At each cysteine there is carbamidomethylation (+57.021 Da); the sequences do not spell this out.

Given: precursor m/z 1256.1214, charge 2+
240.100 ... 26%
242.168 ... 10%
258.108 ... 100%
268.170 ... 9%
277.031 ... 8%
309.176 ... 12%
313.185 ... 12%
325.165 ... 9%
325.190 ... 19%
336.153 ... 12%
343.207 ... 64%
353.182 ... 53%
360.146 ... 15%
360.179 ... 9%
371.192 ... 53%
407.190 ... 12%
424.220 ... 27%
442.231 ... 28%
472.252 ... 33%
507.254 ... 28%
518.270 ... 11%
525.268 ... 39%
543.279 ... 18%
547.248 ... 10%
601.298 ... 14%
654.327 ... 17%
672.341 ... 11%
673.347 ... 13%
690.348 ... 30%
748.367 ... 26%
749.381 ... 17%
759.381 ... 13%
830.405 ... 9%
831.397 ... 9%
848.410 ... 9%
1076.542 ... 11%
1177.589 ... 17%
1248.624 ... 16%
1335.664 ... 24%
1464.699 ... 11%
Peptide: EQIATFSASIQSATTNIFEEPAR (prob. 99%)
Modifications: none
Formula: C109H171N29O39
Monoisotopic mass: 2510.2289 Da
Precursor mass error: -0.3 ppm
Matched intensity: 71%
Annotated peaks:
343.207,y3
472.252,y4
601.298,y5
748.367,y6
1076.542,y9
1177.589,y10
1248.624,y11
1335.664,y12
258.108,b2
371.192,b3
442.231,b4
543.279,b5
690.348,b6
848.410,b8
240.100,b2-H2O
353.182,b3-H2O
424.220,b4-H2O
525.268,b5-H2O
672.341,b6-H2O
830.405,b8-H2O
831.397,b8-NH3

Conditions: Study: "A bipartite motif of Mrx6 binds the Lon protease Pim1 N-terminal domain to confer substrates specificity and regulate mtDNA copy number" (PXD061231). organism=Saccharomyces cerevisiae. Enzyme used for proteolysis: trypsin. MS/MS acquired on impact II. Fragment m/z values are singly charged equivalents where a charge could be assigned, and as recorded otherwise.